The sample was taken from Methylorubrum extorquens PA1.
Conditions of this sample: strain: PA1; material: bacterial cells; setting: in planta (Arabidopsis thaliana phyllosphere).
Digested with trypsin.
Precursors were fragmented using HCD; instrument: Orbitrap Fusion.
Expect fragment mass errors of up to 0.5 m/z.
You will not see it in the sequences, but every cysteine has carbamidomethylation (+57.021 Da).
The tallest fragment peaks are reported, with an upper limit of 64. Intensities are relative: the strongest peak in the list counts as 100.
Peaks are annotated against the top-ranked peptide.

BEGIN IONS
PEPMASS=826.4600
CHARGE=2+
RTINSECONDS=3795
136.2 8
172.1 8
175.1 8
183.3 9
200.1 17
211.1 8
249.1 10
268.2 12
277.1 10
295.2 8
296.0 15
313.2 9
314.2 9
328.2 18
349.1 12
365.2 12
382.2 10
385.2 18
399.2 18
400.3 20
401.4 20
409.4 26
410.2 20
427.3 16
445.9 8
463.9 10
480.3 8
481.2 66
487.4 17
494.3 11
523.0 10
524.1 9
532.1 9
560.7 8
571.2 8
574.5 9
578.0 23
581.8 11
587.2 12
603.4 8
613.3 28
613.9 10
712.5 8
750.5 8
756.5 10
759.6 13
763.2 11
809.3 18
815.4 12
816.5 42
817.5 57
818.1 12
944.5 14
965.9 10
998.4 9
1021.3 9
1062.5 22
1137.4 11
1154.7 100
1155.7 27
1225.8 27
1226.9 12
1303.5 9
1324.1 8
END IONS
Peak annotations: y1 = 175.1, y7 = 759.6, y8 = 816.5, y9 = 944.5, y11 = 1154.7, y11 2+ = 578.0, y12 = 1225.8, b2 = 200.1, b3 = 313.2, b4 = 427.3, b3-H2O = 295.2, b5-H2O = 480.3, b5-NH3 = 481.2, a2 = 172.1, a4 = 399.2, precursor-H2O 2+ = 817.5, y11 isotope = 1155.7, y12 isotope = 1226.9
Match: QAINAPIQGTAADIIR 99%
Modifications: none
Calculated monoisotopic mass: 1650.9053 Da
Precursor error: +0.1 ppm
Share of listed intensity explained: 46%
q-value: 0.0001
Source protein: DNA polymerase I (polA, A0A1S1P3R8)
Residues: 957-972
Species: Methylorubrum extorquens
Measured neutral mass: 1650.905 Da
Order not shown by the fragments: Q1-A2, P6-I7, T10-I15